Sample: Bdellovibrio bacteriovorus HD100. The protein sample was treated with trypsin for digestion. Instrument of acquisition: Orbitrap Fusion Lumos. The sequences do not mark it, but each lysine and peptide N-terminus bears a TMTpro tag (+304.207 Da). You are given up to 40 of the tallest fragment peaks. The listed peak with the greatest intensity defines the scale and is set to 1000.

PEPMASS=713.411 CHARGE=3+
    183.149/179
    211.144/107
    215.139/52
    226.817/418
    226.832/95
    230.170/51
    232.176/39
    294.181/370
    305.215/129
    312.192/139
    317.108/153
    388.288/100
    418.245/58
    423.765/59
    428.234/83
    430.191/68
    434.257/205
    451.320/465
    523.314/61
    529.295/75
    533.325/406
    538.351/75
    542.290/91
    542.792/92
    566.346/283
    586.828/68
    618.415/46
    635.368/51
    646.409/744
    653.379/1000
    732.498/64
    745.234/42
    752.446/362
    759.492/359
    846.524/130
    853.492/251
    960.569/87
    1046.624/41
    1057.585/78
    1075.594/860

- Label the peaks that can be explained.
  y1 +K 451.32; y2 +D 566.35; y3 +S 653.38; y4 +V 752.45; y5 +T 853.49; b1 +E 434.26; b2 +V 533.33; b3 +I 646.41; b4 +L 759.49; b5 +S 846.52; b7 +GG 960.57; b8 +D 1075.59; y3-H2O 635.37; y5-H2O 2+ 418.25; y7-H2O 2+ 523.31; b8-H2O 1057.59; a3 618.42; int(PL-CO) 183.15; int(PL) 211.14; int(LT) 215.14; int(PLT-H2O) 294.18; int(PLT) 312.19; int(SGGD) 317.11; intact tag 305.22

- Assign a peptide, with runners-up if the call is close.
  1. EVILSGGDPLTVSDK [almost certain, 99%]

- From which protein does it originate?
  Lysine 2,3-aminomutase (kamA, Q6MI32), residues 195 to 209.

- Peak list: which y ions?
  y1, y2, y3, y4 and y5.

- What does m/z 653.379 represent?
  Ion: y3. m/z: 653.379. Corresponds to the last 3 residues (SDK), charge 1+.